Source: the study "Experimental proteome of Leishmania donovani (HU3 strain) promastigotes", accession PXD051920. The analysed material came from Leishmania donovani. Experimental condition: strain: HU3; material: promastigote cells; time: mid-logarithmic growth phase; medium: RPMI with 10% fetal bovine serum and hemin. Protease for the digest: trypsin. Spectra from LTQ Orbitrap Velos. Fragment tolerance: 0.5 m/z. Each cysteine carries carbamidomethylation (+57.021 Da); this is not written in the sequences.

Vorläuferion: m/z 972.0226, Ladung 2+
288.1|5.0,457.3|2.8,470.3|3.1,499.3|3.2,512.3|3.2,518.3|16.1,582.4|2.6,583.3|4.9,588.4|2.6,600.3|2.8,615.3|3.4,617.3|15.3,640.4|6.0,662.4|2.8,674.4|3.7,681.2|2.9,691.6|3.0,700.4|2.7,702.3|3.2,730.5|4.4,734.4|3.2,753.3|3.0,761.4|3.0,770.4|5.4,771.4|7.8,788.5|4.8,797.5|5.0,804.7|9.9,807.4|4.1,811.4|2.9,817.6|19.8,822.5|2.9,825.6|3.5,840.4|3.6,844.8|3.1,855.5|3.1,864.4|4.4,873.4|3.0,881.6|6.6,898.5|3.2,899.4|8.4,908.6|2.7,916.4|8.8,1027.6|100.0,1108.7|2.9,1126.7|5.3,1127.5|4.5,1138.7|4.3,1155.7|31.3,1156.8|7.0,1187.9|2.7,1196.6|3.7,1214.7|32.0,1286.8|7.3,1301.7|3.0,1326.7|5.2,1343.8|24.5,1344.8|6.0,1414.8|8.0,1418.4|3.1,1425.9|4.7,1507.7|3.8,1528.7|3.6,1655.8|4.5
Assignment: TLAENAGMQPISIVTELR (confidence 0.99)
Modified residues: none | Formula: C83H143N23O28S | Monoisotopic mass: 1942.0194 Da | Explained intensity: 67% | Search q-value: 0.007 | Precursor neutral mass: 1942.031 Da | Residues whose order the peaks leave open: T1-N5, P10-I11, T15-E16, L17-R18
Explained peaks: y2 at 288.1; b5-NH3 at 512.3; y4 at 518.3; b6-H2O at 582.4; b6-NH3 at 583.3; y5 at 617.3; b7-NH3 at 640.4; y6 at 730.5; b8-H2O at 770.4; b8-NH3 at 771.4; b8 at 788.5; y7 at 817.6; b9-H2O at 898.5; b9-NH3 at 899.4; b9 at 916.4; y9 at 1027.6; b11-H2O at 1108.7; b11 at 1126.7; y10-NH3 at 1138.7; y10 at 1155.7; y10 isotope at 1156.8; b12-NH3 at 1196.6; y11 at 1286.8; b13 at 1326.7; y12 at 1343.8; y12 isotope at 1344.8; y13 at 1414.8; b16 at 1655.8